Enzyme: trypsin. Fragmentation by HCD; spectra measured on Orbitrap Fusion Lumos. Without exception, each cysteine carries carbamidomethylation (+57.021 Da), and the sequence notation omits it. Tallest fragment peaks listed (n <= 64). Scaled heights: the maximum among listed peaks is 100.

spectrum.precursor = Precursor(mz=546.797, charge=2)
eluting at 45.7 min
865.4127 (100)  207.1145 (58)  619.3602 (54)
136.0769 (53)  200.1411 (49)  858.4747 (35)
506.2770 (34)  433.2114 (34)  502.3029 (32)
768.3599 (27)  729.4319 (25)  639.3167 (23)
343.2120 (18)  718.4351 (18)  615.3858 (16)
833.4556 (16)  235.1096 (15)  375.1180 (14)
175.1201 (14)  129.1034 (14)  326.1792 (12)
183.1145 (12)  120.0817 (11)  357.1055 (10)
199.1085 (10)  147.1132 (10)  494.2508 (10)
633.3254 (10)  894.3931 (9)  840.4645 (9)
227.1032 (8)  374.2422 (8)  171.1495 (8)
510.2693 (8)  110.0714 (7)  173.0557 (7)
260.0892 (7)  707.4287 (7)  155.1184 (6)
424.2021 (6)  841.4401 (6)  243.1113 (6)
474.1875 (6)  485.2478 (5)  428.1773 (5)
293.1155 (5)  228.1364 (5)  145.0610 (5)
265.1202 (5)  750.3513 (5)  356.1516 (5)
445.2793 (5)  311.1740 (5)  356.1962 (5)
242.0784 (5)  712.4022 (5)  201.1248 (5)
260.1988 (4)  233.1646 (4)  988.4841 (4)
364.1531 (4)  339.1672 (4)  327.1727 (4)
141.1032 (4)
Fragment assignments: 147.1132 -> y1 +K, 260.1988 -> y2 +L, 374.2422 -> y3 +N, 445.2793 -> y4 +A, 502.3029 -> y5 +G, 615.3858 -> y6 +L, 729.4319 -> y7 +N, 858.4747 -> y8 +E, 235.1096 -> b2 +AY, 364.1531 -> b3 +E, 129.1034 -> y1-H2O, 712.4022 -> y7-NH3, 840.4645 -> y8-H2O, 841.4401 -> y8-NH3, 207.1145 -> a2, 243.1113 -> int(GAN), 356.1962 -> int(NLGA), 136.0769 -> Y immonium
Assignment: AYENLGANLK
Confidence in the match: 90%
Intensity explained: 33%
Bonds covered: 8 of 9
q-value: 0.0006
Probably mixed in: DGSDVIYPAR, charge 2, m/z 546.77; its peaks: 173.0557 -> b2, 175.1201 -> y1, 260.0892 -> b3, 343.2120 -> y3, 375.1180 -> b4, 474.1875 -> b5, 506.2770 -> y4, 619.3602 -> y5, 718.4351 -> y6, 833.4556 -> y7